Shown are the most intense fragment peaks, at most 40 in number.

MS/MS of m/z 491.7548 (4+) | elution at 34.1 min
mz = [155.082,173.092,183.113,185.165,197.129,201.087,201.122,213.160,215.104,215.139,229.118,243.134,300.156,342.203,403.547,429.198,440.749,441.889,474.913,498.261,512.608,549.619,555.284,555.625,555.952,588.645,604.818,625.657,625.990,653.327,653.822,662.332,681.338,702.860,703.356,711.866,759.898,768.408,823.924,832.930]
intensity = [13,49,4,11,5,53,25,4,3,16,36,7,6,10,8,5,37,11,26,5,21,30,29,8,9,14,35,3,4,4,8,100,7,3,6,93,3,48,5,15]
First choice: AEVEIVDVNDHAPRFPR, 0.99
Molecular formula: C86H134N26O27
Precursor mass error: -0.5 ppm
Matched intensity: 90%
Cleavages seen: 9 of 16
Precursor neutral mass: 1962.990 Da
Stretches of unproven order: A1-E2, H11-R17
Ion assignments: [(662.332, "y11^2+"), (711.866, "y12^2+"), (201.087, "b2"), (173.092, "a2"), (768.408, "y13^2+"), (440.749, "y7^2+"), (229.118, "int. EV"), (604.818, "y10^2+"), (555.284, "y9^2+"), (474.913, "y12^3+"), (201.122, "int. EV-CO"), (512.608, "y13^3+"), (215.139, "int. EI-CO"), (832.930, "y14^2+"), (588.645, "y15^3+"), (185.165, "int. IV-CO"), (441.889, "y11^3+"), (342.203, "int. VEI"), (403.547, "y10^3+"), (555.625, "y14^3+"), (653.822, "y11-NH3^2+"), (243.134, "int. EI"), (300.156, "b3"), (703.356, "y12-NH3^2+"), (498.261, "y8^2+"), (429.198, "b4"), (823.924, "y14-H2O^2+"), (213.160, "int. IV"), (653.327, "y11-H2O^2+"), (759.898, "y13-NH3^2+"), (215.104, "int. VD"), (702.860, "y12-H2O^2+")]

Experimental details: Recorded for this sample: run type: standard. For these spectra the fragmentation method was HCD. These are synthetic peptides, not a digest.